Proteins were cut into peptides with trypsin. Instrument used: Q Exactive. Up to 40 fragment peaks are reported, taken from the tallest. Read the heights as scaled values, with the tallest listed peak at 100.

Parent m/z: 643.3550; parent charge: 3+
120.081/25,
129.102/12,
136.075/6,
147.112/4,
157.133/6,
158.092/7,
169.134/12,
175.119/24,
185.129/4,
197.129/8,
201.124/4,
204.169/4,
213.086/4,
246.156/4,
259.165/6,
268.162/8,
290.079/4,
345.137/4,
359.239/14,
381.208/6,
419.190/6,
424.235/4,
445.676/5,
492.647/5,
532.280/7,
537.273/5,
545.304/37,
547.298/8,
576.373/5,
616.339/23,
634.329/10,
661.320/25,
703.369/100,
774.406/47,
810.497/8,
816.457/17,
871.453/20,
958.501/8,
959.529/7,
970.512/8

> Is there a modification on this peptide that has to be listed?
Yes (oxidation on M4).

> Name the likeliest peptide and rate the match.
1. IGTM(ox)IELPVAALSAGEIAR: 99%

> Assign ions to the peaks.
* 157.133 = internal-AL-CO
* 158.092 = y1-NH3+
* 169.134 = internal-PV-CO
* 175.119 = y1+
* 185.129 = internal-AL
* 197.129 = internal-PV
* 201.124 = internal-LS
* 246.156 = y2+
* 268.162 = internal-PVA
* 345.137 = internal-SAGE
* 359.239 = y3+
* 419.190 = b4+
* 532.280 = b5+
* 545.304 = y5+
* 616.339 = y6+
* 661.320 = b6+
* 703.369 = y7+
* 774.406 = b7+
* 816.457 = y8+
* 871.453 = b8+
* 970.512 = b9+